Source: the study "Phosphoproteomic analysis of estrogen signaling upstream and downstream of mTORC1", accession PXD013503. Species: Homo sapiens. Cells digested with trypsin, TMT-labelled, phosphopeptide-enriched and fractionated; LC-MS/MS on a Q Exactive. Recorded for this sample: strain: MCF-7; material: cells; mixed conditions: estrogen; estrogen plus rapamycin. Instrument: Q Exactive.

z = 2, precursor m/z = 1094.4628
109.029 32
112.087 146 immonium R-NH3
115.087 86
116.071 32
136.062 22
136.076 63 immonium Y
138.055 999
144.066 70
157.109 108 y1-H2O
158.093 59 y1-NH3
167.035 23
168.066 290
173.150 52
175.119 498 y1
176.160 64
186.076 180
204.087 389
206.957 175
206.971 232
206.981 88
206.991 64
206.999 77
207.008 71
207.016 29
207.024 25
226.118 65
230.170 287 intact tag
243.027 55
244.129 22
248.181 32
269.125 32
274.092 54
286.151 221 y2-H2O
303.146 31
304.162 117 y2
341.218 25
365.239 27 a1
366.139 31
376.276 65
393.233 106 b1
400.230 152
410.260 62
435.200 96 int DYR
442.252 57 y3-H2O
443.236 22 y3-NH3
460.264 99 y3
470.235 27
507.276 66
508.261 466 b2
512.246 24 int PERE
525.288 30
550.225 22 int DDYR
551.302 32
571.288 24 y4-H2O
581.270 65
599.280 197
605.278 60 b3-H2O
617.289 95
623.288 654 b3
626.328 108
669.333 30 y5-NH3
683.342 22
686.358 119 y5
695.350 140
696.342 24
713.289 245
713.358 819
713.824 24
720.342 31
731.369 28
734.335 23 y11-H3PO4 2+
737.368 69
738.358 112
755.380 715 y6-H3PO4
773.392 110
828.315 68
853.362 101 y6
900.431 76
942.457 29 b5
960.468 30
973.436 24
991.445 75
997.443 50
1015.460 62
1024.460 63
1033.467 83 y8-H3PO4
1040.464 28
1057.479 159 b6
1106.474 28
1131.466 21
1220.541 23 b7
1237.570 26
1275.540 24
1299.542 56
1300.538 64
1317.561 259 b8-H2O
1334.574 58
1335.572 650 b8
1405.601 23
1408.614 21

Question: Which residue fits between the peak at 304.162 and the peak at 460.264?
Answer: Taking the difference yields 156.102, in agreement with arginine (R), residue mass 156.101.

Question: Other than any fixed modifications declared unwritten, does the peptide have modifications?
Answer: Yes: a TMT 6/10/11-plex tag on the N-terminus and phosphorylation on S9.

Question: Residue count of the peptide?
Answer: 14 residues long.

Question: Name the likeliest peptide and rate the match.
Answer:
1. [TMT6plex]-YDDYRDYDS[Phospho]PERER (99%)